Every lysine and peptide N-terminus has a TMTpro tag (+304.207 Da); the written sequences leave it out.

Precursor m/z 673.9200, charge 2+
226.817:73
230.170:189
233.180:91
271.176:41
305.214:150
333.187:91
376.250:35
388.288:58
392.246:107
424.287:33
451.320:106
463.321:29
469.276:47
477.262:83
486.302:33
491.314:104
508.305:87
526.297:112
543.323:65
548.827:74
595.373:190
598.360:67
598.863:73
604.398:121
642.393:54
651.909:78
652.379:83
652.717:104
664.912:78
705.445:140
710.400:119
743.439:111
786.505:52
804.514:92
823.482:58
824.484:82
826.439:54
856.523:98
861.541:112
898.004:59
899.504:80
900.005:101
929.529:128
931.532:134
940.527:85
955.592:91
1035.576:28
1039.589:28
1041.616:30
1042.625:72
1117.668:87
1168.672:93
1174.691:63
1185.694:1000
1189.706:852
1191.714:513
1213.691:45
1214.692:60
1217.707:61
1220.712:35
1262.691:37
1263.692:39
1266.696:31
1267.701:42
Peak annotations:
mz,ion
486.302,y4
543.323,y5
642.393,y6
743.439,y7
856.523,y8
955.592,y9
392.246,b1
491.314,b2
604.398,b3
705.445,b4
804.514,b5
861.541,b6
271.176,y2-NH3
469.276,y4-NH3
526.297,y5-NH3
786.505,b5-H2O
1041.616,b8-H2O
463.321,a2
664.912,precursor-H2O 2+
305.214,tag ion
Peptide matches:
* SVITVGPTLR (confidence 99%)
Modifications: only the fixed ones; Formula: C54[13C]7H108N14[15N]2O17; Theoretical neutral mass: 1345.8254 Da; Matched intensity: 23%; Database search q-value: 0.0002; Measured neutral mass: 1345.825 Da; Order taken from the database: P7-R10

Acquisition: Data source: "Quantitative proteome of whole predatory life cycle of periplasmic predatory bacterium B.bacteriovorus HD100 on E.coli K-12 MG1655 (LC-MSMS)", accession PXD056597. The sample is from Bdellovibrio bacteriovorus HD100. Experimental condition: strain: HD100 and K-12 MG1655; material: cell pellet; genotype: wild type; medium: Ca/HEPES buffer. Cleaved with trypsin. Data were collected on Orbitrap Fusion Lumos.